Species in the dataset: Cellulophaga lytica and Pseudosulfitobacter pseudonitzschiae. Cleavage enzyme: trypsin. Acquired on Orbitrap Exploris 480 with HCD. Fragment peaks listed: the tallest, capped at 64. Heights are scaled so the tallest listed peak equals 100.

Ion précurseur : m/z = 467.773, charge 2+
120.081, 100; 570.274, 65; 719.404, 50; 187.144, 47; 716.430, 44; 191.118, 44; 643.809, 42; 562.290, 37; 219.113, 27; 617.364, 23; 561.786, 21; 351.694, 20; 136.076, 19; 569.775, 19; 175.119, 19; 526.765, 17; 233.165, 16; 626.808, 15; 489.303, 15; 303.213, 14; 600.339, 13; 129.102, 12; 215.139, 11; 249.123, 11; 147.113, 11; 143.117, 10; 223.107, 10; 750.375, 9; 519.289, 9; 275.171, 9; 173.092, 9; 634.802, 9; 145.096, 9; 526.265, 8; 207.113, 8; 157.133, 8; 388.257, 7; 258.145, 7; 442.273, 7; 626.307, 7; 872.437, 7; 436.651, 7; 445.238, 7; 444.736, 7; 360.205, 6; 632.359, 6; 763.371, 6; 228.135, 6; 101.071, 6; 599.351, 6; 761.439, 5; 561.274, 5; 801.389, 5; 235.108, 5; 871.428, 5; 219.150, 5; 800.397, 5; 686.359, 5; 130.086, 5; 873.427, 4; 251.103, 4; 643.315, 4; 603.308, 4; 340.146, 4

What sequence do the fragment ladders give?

At charge 2+, a precursor m/z of 467.773 gives a neutral mass of 933.531 Da.

In the y series, reading runs from the C-terminus and begins at water plus a proton (19.018):
y1 147.113: +128.095 = K
y2 275.171: +128.058 = Q
y3 388.257: +113.086 = L/I
y4 489.303: +101.046 = T
y5 617.364: +128.061 = Q
y6 716.430: +99.066 = V
Gap from the last y ion to MH+: 218.11 = a mass that would fit A + F

These singly charged ions give only part of the sequence: <218.11>VQTLQK. L is written for L/I.

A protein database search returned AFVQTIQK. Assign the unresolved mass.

218.11: AF, 218.106 by calculation
The peptide's calculated mass is 933.528 Da.

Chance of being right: 99%
Annotated peaks: y1 = 147.11; y2 = 275.17; y3 = 388.26; y4 = 489.30; y5 = 617.36; y6 = 716.43; b2 = 219.11; y1-H2O = 129.10; y1-NH3 = 130.09; y2-NH3 = 258.15; y5-H2O = 599.35; y5-NH3 = 600.34; a2 = 191.12; imm(Q) = 101.07; imm(F) = 120.08